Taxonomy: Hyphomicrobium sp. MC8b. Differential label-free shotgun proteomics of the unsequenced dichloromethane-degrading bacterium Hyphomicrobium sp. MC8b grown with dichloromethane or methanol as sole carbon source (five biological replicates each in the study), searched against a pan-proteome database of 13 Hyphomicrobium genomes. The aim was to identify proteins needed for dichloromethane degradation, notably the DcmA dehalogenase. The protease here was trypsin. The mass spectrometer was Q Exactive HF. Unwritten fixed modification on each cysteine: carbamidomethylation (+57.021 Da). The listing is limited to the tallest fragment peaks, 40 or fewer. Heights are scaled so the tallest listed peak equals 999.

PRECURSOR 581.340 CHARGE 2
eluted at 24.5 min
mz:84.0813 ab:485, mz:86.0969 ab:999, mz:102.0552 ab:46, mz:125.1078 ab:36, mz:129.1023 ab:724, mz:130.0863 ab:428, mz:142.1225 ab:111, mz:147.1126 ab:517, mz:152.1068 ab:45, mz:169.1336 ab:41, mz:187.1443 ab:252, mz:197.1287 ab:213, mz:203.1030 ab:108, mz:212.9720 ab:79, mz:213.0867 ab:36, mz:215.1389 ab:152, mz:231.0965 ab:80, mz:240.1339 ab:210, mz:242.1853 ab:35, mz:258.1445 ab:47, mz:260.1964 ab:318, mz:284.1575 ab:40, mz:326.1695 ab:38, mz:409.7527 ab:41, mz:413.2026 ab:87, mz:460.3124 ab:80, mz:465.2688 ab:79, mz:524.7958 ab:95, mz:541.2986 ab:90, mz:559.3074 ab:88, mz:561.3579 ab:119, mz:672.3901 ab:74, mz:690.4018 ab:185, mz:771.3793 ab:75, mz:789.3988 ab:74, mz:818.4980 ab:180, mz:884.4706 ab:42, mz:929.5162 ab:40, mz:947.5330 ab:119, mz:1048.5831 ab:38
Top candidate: LTEKETSILK
Confidence: 0.99
Could also be: n/a
Molecular formula: C51H92N12O18
Theoretical neutral mass: 1160.6653 Da
Matched intensity: 90%
Bond coverage: 9 of 9
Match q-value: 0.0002
Peak labels:
- Imm-K-NH3, 84.0813
- Imm-L/I, 86.0969
- Imm-E, 102.0552
- y_1-H2O, 129.1023
- y_1-NH3, 130.0863
- y_1, 147.1126
- a_2, 187.1443
- b_2-H2O, 197.1287
- internal TE-CO, 203.1030
- internal TE-H2O, 213.0867
- b_2, 215.1389
- internal TE, 231.0965
- internal EK-H2O, 240.1339
- y_2-H2O, 242.1853
- internal EK, 258.1445
- y_2, 260.1964
- b_3-H2O, 326.1695
- y_7++, 409.7527
- y_4, 460.3124
- y_8-H2O++, 465.2688
- y_9++, 524.7958
- y_5, 561.3579
- y_6-H2O, 672.3901
- y_6, 690.4018
- b_7-H2O, 771.3793
- b_7, 789.3988
- y_7, 818.4980
- b_8-H2O, 884.4706
- y_8, 947.5330
- y_9, 1048.5831